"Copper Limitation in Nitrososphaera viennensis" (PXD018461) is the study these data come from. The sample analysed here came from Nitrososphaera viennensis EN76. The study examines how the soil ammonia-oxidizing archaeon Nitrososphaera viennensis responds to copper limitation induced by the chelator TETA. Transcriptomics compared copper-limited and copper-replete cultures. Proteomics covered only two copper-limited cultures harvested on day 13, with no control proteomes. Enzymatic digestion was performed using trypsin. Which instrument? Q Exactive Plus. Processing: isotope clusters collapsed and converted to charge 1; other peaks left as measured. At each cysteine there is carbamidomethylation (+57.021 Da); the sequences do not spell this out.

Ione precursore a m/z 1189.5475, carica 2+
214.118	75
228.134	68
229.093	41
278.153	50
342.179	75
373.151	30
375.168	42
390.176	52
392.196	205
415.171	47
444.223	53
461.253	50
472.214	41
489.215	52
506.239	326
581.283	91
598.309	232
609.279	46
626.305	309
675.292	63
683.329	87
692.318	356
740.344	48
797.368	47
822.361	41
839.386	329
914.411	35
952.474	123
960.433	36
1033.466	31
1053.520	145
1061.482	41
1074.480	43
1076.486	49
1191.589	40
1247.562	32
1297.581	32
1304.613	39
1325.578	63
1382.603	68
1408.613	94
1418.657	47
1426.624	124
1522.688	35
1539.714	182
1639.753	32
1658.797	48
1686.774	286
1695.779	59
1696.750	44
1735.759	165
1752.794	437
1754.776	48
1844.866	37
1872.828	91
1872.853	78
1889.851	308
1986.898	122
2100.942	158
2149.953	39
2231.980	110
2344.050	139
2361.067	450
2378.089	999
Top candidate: GAVNFHGGGYNNHTLFWNNMK, probability 99%
Elemental formula: C107H148N32O29S
Monoisotopic mass: 2377.0811 Da
Bonds covered: 17 of 20
Organism: Nitrososphaera viennensis
Annotation:
214.118  VN internal
228.134  b3
229.093  NN internal
278.153  y2
342.179  b4
375.168  y3-NH3
392.196  y3
415.171  WNN internal
472.214  b5-NH3
489.215  y4-NH3
506.239  y4
598.309  a6
609.279  b6-NH3
626.305  b6
675.292  y5-NH3
683.329  b7
692.318  y5
740.344  b8
797.368  b9
822.361  y6-NH3
839.386  y6
952.474  y7
960.433  b10
1053.520  y8
1074.480  b11
1297.581  a13
1304.613  y10
1325.578  b13
1408.613  b14-H2O
1418.657  y11
1426.624  b14
1522.688  b15-NH3
1539.714  b15
1686.774  b16
1695.779  y14
1735.759  y15-NH3
1752.794  y15
1844.866  a17
1872.828  y16-NH3
1872.853  b17
1889.851  y16
1986.898  b18
2100.942  b19
2231.980  b20
2378.089  prec